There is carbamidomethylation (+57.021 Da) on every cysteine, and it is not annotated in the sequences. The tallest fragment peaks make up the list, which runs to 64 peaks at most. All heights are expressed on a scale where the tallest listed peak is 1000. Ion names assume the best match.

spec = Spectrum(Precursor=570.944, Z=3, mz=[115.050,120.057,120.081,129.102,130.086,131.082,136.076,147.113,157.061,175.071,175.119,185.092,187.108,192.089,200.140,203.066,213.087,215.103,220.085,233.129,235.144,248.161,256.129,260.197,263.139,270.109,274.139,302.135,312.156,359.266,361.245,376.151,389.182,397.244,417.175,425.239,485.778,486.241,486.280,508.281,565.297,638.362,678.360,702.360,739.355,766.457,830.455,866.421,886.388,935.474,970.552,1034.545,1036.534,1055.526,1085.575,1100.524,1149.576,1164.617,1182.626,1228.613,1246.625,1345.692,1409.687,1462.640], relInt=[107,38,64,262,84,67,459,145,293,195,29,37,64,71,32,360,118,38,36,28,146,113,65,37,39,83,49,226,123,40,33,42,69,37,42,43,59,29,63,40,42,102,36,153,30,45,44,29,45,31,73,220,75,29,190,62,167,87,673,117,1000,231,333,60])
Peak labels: 120.081 imm F; 129.102 y(1)-H2O; 130.086 y(1)-NH3; 136.076 imm Y; 147.113 y(1); 175.071 a(2); 185.092 internal-PD-CO; 187.108 internal-DV-CO; 203.066 b(2); 213.087 internal-PD; 215.103 internal-DV; 235.144 internal-VY-CO; 248.161 y(2); 263.139 internal-VY; 270.109 internal-PDG; 274.139 a(3); 302.135 b(3); 361.245 y(3); 376.151 internal-YPD; 417.175 internal-PDGF; 508.281 y(4); 638.362 y(6)-CH4SO; 702.360 y(6); 766.457 y(7)-CH4SO; 830.455 y(7); 970.552 y(9)-CH4SO; 1034.545 y(9); 1085.575 y(10)-CH4SO; 1149.576 y(10); 1182.626 y(11)-CH4SO; 1228.613 y(11)-H2O; 1246.625 y(11); 1345.692 y(12)-CH4SO; 1409.687 y(12)
Sequence: SDVYPDGFKGHM[+15.9949]LTK - almost certain
Mods: oxidation on M12 | Chemical formula: C76H115N19O24S | Intensity explained: 77% | Backbone bonds with an ion: 11 of 14 | Source protein: Propionyl-CoA carboxylase alpha chain, mitochondrial (PCCA, P05165) | Residues: 505-519 | Species: Homo sapiens | Neutral mass: 1709.810 Da | Stretches of unproven order: S1-D2, G7-F8, G10-H11

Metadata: organism=Homo sapiens. Sample conditions: strain: HEK293T; material: cell lysate pulldown; extract: neutravidin affinity pulldown. The protease here was trypsin. Mass spectrometer used: Orbitrap Exploris 480. Note that fragments of known charge are reported as if singly charged.